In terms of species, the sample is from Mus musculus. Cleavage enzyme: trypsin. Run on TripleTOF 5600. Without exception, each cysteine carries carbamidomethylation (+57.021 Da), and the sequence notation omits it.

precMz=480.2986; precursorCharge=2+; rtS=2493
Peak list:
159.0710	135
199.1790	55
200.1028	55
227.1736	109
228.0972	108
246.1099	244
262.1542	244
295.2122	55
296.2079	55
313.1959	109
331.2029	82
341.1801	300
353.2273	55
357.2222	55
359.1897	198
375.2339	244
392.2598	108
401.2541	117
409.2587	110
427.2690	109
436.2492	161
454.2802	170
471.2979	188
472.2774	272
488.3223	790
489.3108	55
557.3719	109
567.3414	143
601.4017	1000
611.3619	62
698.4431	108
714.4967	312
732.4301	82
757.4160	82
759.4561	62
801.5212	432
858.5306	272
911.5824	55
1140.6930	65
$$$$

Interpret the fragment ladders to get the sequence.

In neutral form, the 2+ precursor at m/z 480.2986 has a mass of 958.583 Da.

Reading from the C-terminal end, the y series starts at water plus a proton (19.018):
y2 262.1542: +243.1364 = a gap, perhaps D + K, or R + S
y3 375.2339: +113.0797 = L/I
y4 488.3223: +113.0884 = L/I
y5 601.4017: +113.0794 = L/I
y6 714.4967: +113.0950 = L/I
y7 801.5212: +87.0245 = S
y8 858.5306: +57.0094 = G
MH+ exceeds the last y ion by 101.06, corresponding to T

b series | from N-terminus | start H+ (1.007):
b 246.1099: +245.1026 = a gap, perhaps M + N
b 359.1897: +113.0798 = L/I
b 472.2774: +113.0877 = L/I
b 698.4431: +226.1657 = maybe L/I + L/I
MH+ - H2O - last b ion: 243.14 = a gap, perhaps D + K, or R + S

Putting the steps together: TGSLLLL[243.1364]. This is not a full sequence. Each L may be isoleucine.

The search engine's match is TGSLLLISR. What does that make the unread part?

243.1364 Da is SR, whose residues add up to 243.133.
Peptide mass: 958.581 Da (calculated).

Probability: 0.99
Assigned peaks: 601.4017 -> y5, 488.3223 -> y4, 801.5212 -> y7, 714.4967 -> y6, 341.1801 -> b4-H2O, 472.2774 -> b5, 858.5306 -> y8, 246.1099 -> b3, 262.1542 -> y2, 375.2339 -> y3, 359.1897 -> b4, 471.2979 -> p-H2O^2+, 567.3414 -> b6-H2O, 227.1736 -> internal LL, 228.0972 -> b3-H2O, 392.2598 -> y7-H2O^2+, 698.4431 -> b7, 199.1790 -> internal LL-CO, 357.2222 -> y3-H2O